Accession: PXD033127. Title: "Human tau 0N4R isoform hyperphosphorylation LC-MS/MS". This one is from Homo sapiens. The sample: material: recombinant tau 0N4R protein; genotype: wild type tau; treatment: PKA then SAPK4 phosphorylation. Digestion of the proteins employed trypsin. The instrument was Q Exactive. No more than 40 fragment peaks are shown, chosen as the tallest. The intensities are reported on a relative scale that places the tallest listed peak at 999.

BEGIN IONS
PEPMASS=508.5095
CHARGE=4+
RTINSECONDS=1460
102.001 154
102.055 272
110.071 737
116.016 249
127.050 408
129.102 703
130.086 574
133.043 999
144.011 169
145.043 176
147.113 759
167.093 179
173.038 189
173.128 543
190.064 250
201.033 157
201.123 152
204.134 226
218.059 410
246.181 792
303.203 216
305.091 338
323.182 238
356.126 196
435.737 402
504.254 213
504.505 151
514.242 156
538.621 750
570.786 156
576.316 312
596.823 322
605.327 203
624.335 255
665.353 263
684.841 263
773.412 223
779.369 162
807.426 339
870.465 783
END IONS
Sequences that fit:
#1 C[Carbamidomethyl]GSLGNIHH[Carbamidomethyl]KPGGGQVEVK (confidence 40%)
#2 C[Carbamidomethyl]GSLGNIHHK[Carbamidomethyl]PGGGQVEVK (confidence 25%)
#3 C[Carbamidomethyl]GSLGNIH[Carbamidomethyl]HKPGGGQVEVK (confidence 5%)
Same sequence; the site is what is uncertain.
Peak identities, assuming the first: 133.043 = a1, 246.181 = y2, 870.465 = y9, 147.113 = y1, 538.621 = y15³⁺, 110.071 = imm(H), 129.102 = y1-H2O, 130.086 = y1-NH3, 173.128 = int. SL-CO, 218.059 = b2, 435.737 = y9²⁺, 807.426 = y15²⁺, 305.091 = b3, 596.823 = y11²⁺, 576.316 = y16³⁺, 102.055 = imm(E), 665.353 = y12²⁺, 624.335 = y18³⁺, 190.064 = a2, 323.182 = int. H[Carbamidomethyl]K, 773.412 = y8, 504.254 = p-NH3⁴⁺, 605.327 = y17³⁺, 779.369 = b15²⁺, 201.123 = int. SL, 504.505 = p-NH3⁴⁺ isotope